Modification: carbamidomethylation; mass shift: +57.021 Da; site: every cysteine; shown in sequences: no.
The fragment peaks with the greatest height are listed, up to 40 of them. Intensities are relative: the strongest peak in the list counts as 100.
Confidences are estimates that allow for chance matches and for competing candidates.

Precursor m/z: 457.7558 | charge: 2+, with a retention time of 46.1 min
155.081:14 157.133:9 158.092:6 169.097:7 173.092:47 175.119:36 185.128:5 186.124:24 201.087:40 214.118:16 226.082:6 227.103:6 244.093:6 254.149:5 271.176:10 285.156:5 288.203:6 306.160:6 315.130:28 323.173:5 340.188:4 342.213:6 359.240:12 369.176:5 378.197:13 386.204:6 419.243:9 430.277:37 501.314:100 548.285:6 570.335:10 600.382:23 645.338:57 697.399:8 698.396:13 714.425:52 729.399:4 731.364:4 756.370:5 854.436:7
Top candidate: AENVAAAIR (prob. 99%)
Chemical formula: C38H67N13O13 | Monoisotopic mass: 913.4981 Da | Precursor error: -1.2 ppm | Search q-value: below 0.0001 | Protein: PA14 domain-containing protein (SPO3611, Q5LMF2) | Residues: 94-102 | Organism: Ruegeria pomeroyi | Stretches of unproven order: A1-E2
Interpreted peaks: y5 = 501.314 | y7 = 714.425 | a2 = 173.092 | b2 = 201.087 | y4 = 430.277 | y1 = 175.119 | b3 = 315.130 | internal NV-CO = 186.124 | y6 = 600.382 | internal NV = 214.118 | y3 = 359.240 | y2-NH3 = 271.176 | internal AI-CO = 157.133 | y7-NH3 = 697.399 | internal EN = 244.093 | y3-NH3 = 342.213 | y1-NH3 = 158.092 | internal EN-H2O = 226.082 | y2 = 288.203 | internal NVA = 285.156 | internal AI = 185.128

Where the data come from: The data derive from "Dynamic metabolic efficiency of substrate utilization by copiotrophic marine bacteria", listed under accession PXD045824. Species in the dataset: Alteromonas macleodii and Ruegeria pomeroyi DSS-3. The sample: strain: DSS-3; material: cells; medium: glucose + acetate. The enzyme used for digestion was trypsin. Note that the instrument was Orbitrap Fusion.